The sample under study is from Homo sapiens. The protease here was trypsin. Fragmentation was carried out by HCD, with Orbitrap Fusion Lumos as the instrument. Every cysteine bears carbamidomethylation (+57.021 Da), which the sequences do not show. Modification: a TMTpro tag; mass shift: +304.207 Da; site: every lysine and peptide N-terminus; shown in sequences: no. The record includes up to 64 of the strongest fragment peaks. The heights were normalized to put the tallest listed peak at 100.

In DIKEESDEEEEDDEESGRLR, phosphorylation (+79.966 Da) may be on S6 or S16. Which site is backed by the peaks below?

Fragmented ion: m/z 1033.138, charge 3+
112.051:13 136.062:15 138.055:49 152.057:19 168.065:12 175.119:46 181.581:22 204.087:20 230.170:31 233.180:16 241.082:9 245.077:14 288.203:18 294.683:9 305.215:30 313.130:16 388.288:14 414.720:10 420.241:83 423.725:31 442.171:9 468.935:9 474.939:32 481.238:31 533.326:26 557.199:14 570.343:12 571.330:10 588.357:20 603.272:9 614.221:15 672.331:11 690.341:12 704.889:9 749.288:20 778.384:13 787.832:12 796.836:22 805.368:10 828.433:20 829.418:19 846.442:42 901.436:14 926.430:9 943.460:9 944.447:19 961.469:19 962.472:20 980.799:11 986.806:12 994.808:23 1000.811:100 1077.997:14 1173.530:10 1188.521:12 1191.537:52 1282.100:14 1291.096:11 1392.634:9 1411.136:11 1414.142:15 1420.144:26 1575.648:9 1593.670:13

The modification lies on S6, hence DIKEES(+79.97)DEEEEDDEESGRLR. Looking at y7^2 at 423.725, y8^2 at 481.238 and y7 at 846.442, the match is with S6, not with S16.

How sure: 99%
Fragment assignments:
175.12 y1
288.20 y2
294.68 y5^2
305.22 tag ion
414.72 y7-H2O^2
420.24 b1
423.73 y7^2
481.24 y8^2
533.33 b2
570.34 y5-H2O
571.33 y5-NH3
588.36 y5
603.27 y10^2
787.83 y13-H2O^2
796.84 y13^2
828.43 y7-H2O
829.42 y7-NH3
846.44 y7
943.46 y8-H2O
944.45 y8-NH3
961.47 y8
962.47 b11-H3PO4^2
1188.52 y10-NH3
1575.65 y13-NH3